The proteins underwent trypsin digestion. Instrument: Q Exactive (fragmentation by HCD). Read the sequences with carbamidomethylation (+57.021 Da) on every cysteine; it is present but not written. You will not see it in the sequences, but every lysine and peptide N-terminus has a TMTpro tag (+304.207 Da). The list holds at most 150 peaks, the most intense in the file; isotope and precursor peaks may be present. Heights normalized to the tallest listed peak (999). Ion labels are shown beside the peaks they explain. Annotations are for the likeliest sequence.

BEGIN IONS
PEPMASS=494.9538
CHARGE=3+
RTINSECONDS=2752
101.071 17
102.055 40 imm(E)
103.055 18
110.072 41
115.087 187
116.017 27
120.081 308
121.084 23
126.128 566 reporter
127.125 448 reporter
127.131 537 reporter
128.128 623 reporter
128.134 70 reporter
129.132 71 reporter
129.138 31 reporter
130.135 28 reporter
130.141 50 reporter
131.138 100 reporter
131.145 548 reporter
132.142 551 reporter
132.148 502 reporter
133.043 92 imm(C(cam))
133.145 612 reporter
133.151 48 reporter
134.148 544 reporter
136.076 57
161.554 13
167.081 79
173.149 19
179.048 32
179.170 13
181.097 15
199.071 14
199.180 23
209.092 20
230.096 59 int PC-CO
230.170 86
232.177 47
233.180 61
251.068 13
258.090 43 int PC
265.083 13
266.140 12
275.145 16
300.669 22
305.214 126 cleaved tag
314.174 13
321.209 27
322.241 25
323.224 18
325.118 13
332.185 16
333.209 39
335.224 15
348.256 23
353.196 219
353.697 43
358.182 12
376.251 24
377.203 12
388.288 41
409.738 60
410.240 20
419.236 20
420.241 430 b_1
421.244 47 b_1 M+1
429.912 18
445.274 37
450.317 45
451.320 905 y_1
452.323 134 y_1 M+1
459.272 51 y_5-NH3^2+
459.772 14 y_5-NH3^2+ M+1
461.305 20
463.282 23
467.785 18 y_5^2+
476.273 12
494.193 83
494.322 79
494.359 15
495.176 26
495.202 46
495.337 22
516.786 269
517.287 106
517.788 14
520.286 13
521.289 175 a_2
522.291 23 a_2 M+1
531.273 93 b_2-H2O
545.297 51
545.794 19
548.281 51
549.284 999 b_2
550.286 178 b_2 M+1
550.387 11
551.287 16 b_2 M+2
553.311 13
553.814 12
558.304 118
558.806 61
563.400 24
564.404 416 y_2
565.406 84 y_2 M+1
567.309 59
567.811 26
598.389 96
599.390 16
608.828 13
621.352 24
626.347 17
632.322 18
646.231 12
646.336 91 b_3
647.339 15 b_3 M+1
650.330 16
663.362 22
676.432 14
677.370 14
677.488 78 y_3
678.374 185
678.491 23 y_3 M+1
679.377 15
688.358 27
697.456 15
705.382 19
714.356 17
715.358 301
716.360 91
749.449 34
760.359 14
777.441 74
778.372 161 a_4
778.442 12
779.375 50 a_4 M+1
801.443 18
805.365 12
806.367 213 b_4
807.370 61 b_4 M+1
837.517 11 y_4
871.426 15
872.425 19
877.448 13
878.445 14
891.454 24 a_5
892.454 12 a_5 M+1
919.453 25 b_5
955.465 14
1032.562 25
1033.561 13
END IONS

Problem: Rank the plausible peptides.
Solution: DEPCLLK
Est. probability: 0.99

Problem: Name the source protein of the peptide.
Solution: Filamin-B (FLNB, O75369), residues 1949 to 1955.

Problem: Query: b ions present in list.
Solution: b1, b2, b3, b4 and b5.

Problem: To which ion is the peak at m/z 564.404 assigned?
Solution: m/z 564.404 = y_2; the last 2 residues (LK), charge 1+.

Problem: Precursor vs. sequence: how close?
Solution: -0.9 ppm, based on a calculated m/z of 494.9542.